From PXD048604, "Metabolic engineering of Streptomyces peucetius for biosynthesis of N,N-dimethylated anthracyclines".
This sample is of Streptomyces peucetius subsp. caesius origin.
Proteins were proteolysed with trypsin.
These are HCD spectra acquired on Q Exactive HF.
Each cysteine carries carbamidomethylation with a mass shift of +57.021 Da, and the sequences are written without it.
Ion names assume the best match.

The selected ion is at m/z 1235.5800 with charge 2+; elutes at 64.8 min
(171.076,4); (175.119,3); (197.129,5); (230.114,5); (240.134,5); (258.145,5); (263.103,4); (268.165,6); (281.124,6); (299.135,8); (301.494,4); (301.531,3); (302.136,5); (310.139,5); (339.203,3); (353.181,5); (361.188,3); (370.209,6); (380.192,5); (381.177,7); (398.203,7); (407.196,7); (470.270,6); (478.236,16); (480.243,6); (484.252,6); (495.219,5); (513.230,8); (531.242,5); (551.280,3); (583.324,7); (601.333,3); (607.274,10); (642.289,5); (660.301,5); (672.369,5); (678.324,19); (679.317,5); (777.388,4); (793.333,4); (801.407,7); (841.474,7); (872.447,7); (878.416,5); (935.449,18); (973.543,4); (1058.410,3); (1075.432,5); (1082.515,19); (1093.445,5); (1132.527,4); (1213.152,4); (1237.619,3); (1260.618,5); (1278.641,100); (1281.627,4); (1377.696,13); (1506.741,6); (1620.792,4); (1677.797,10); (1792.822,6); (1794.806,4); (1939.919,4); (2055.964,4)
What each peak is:
| m/z | ion |
|---|---|
| 407.196 | y3 |
| 478.236 | y4 |
| 607.274 | y5 |
| 678.324 | y6 |
| 777.388 | y7 |
| 878.416 | y8 |
| 935.449 | y9 |
| 1082.515 | y10 |
| 1278.641 | y12 |
| 1377.696 | y13 |
| 1506.741 | y14 |
| 1620.792 | y15 |
| 1677.797 | y16 |
| 1939.919 | y18 |
| 230.114 | b3 |
| 531.242 | b6 |
| 793.333 | b8 |
| 1093.445 | b11 |
| 1792.822 | b18 |
| 258.145 | y2-H2O |
| 1260.618 | y12-H2O |
| 299.135 | b4-H2O |
| 398.203 | b5-H2O |
| 513.230 | b6-H2O |
| 660.301 | b7-H2O |
| 1075.432 | b11-H2O |
| 197.129 | internal VP |
| 263.103 | internal DF |
| 302.136 | internal SVD |
| 601.333 | internal PVFGTV |
First choice: AGTSVDFDGNEVPVFGTVAEAMEK
Probability: 0.99
Next best: none found
Elemental formula: C107H164N26O39S
Calculated mass: 2469.1370 Da
Cleavages seen: 15 of 23
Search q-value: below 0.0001
Order not shown by the fragments: A1-T3, S4-D6, F7-D8, P13-V14, M22-K24